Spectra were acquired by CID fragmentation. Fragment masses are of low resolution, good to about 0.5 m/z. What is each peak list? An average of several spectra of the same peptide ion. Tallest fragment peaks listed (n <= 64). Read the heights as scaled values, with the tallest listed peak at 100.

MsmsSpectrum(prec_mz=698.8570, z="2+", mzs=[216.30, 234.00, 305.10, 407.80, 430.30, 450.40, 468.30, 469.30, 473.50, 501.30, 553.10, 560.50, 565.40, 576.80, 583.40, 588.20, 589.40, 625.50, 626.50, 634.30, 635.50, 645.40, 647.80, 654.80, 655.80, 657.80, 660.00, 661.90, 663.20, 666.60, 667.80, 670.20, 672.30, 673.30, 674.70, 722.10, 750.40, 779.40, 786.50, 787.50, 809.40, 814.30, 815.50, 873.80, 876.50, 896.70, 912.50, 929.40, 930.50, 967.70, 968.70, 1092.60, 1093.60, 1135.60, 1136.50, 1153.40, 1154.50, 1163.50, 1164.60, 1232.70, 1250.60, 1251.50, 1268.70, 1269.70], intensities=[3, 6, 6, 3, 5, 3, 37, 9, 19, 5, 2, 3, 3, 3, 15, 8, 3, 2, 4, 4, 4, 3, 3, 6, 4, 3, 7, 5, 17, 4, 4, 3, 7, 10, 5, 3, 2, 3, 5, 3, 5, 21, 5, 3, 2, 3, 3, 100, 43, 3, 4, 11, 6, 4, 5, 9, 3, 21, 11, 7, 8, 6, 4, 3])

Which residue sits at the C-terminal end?
Lysine (K).

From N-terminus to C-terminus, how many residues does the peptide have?
It has 13 residues.

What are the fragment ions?
929.40: b9, 930.50: b9 iso1, 468.30: y4, 1163.50: b11, 814.30: b8, 583.40: y5, 1164.60: b11 iso1, 1092.60: b10, 673.30: a7, 1153.40: y11, 469.30: y4 iso1, 588.20: b6, 1250.60: b12, 305.10: y3, 1093.60: b10 iso1, 1251.50: b12 iso1, 234.00: y2, 501.30: b5, 430.30: b4, 1136.50: y11-NH3, 809.40: y7, 1154.50: y11 iso1, 912.50: b9-NH3

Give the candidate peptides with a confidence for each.
  SRGEASLIDYASK	0.99

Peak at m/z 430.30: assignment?
m/z 430.30, ion b4, the first 4 residues (SRGE), charge 1+.

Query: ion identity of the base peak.
It is b9 at m/z 929.40: the first 9 residues (SRGEASLID), charge 1+.